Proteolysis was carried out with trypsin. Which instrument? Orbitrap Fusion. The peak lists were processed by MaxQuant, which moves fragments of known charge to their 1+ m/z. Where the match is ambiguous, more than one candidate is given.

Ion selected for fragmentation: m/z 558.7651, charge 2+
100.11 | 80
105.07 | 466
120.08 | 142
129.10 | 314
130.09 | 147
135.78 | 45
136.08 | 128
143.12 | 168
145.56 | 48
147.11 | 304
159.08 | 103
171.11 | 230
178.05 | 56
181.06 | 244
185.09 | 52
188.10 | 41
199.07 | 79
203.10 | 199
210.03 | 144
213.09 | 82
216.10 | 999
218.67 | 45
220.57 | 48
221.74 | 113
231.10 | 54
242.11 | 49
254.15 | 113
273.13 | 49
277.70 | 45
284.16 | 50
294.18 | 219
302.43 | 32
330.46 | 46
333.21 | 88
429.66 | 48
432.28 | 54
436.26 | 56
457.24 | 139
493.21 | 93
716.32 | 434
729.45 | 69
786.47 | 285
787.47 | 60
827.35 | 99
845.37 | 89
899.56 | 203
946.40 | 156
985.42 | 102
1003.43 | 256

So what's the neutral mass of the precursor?
It comes to 1115.516 Da, via (m/z − 1.00728) × 2.

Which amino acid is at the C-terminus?
Lysine (K)

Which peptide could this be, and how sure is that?
#1 LGTEGSDYFK - 99%

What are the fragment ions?
716.32 -> y6 | 129.10 -> y1-H2O | 147.11 -> y1 | 1003.43 -> y9 | 171.11 -> b2 | 294.18 -> y2 | 143.12 -> a2 | 130.09 -> y1-NH3 | 120.08 -> imm. F | 457.24 -> y3 | 136.08 -> imm. Y | 254.15 -> b3-H2O | 985.42 -> y9-H2O | 827.35 -> y7-H2O | 493.21 -> y9-H2O²⁺ | 845.37 -> y7

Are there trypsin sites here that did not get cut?
It has none.

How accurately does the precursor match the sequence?
m/z calculated: 558.7640. Resulting error: +1.9 ppm.

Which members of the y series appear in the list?
y1, y2, y3, y6, y7 and y9.